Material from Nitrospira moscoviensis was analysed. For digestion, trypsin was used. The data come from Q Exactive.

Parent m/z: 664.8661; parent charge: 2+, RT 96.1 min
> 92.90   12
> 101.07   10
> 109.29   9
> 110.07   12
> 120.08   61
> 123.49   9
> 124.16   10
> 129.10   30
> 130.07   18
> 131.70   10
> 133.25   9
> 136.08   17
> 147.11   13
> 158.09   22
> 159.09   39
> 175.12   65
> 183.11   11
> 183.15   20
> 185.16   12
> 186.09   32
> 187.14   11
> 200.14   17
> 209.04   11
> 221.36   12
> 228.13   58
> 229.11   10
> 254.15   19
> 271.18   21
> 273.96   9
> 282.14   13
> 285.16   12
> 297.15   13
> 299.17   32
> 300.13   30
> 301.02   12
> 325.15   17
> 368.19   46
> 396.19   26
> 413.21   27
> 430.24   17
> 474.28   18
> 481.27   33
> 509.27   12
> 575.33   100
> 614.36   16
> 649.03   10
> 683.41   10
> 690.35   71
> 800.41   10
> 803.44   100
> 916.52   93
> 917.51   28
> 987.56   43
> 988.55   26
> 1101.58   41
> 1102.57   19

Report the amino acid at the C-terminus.
Residue: arginine (R).

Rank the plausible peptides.
1. GGINALLDTWIR	very strong

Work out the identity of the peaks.
175.12 [y1], 474.28 [y3], 575.33 [y4], 690.35 [y5], 803.44 [y6], 916.52 [y7], 987.56 [y8], 1101.58 [y9], 228.13 [b3], 413.21 [b5], 158.09 [y1-NH3], 271.18 [y2-NH3], 325.15 [b4-NH3], 396.19 [b5-NH3], 509.27 [b6-NH3], 200.14 [a3], 186.09 [int. NA], 229.11 [int. LD], 285.16 [int. GIN], 299.17 [int. INA], 159.09 [Imm-W]

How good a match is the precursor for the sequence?
Error in ppm: -5.4 (calculated m/z 664.8697).

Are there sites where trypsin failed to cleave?
It has none.